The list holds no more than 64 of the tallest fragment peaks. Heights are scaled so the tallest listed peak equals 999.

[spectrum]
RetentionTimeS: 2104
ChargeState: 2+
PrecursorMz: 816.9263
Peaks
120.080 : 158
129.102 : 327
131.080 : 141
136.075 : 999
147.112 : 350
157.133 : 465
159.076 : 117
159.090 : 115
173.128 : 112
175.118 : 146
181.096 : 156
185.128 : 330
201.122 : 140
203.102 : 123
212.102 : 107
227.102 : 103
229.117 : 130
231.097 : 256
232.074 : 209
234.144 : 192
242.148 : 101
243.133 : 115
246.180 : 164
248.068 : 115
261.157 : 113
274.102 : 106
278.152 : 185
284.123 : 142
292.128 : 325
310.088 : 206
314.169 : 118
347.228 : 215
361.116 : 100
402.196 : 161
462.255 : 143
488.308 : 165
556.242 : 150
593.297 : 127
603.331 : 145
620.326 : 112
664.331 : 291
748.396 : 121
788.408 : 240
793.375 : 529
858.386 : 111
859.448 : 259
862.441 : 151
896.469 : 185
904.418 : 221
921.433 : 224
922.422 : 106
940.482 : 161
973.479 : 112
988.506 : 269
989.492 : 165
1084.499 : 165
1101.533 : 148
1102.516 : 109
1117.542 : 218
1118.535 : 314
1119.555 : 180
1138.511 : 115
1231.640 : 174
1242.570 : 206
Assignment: TEK(+43.01)LQQNQSWTVK (prob. 0.35)
What each peak is: 129.102 = y1-H2O, 147.112 = y1, 159.090 = imm. W, 203.102 = a2, 231.097 = b2, 246.180 = y2, 347.228 = y3, 402.196 = b3, 748.396 = y6, 862.441 = y7, 973.479 = y8-NH3, 1101.533 = y9-NH3, 1231.640 = y10

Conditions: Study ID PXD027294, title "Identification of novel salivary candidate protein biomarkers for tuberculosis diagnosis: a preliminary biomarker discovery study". Source species: Homo sapiens. The sample: material: saliva. Digested with trypsin. MS/MS on Q Exactive, fragmentation by HCD.